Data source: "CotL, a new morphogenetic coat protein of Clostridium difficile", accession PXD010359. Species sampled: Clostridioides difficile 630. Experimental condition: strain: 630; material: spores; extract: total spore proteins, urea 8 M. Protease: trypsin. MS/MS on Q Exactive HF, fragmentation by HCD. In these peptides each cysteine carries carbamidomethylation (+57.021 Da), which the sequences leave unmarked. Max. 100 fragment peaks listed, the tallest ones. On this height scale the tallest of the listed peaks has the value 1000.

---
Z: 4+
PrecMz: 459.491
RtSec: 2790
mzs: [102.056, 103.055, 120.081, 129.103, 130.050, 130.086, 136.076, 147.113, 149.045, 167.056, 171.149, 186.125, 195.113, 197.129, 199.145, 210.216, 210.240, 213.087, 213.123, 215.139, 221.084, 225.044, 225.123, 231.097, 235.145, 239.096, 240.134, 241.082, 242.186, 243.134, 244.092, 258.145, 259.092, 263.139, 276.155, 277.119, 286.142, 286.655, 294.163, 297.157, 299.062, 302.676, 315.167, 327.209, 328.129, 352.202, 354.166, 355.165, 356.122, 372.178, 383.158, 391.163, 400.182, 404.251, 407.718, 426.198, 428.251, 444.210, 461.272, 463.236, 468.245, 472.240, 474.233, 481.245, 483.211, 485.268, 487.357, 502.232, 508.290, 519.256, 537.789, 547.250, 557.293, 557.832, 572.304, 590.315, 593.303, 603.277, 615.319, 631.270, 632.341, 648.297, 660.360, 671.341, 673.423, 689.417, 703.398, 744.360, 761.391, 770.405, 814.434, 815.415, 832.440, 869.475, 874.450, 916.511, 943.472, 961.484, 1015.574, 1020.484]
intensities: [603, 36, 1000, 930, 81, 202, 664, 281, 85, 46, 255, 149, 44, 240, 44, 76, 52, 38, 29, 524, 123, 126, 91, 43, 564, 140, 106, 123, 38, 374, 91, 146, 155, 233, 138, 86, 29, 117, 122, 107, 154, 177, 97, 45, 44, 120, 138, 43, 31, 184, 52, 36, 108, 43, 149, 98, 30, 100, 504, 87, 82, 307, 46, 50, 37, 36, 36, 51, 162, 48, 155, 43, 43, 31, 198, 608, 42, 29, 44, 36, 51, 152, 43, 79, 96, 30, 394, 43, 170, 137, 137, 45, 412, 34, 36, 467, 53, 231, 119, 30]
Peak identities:
- F immonium, 120.08
- y(1)-H2O, 129.10
- y(5), 590.32
- E immonium, 102.06
- y(4), 461.27
- y(7), 832.44
- y(6), 703.40
- y(8)-H2O++, 472.24
- y(1), 147.11
- y(8), 961.48
- y(1)-NH3, 130.09
- y(5)-H2O, 572.30
- int(ELE), 372.18
- y(9)++, 537.79
- y(7)-H2O++, 407.72
- y(2)-H2O, 258.15
- y(2), 276.16
- int(ELE-H2O), 354.17
- y(7)-H2O, 814.43
- y(6)++, 352.20
- y(5)-H2O++, 286.66
- int(EGK-H2O), 297.16
- int(EGKE), 444.21
- int(EGK), 315.17
- b(4)-NH3, 468.25
- y(8)-H2O, 943.47
- b(5), 632.34
- y(8)++, 481.25
- int(KENF), 519.26
- y(7)-NH3, 815.42
- b(5)-NH3, 615.32
- b(6)-NH3, 744.36
- y(3), 404.25
- y(10)-H2O++, 593.30
- b(2), 242.19
- int(ENF), 391.16
- b(4), 485.27
- int(IEGK), 428.25
Peptide: IKENFELEEIEGKEK
Probability correct: 0.99
Molecular formula: C81H131N19O29
Monoisotopic mass: 1833.9360 Da
Explained intensity: 51%
Cleavages seen: 12 of 14
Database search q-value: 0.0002
Measured neutral mass: 1833.935 Da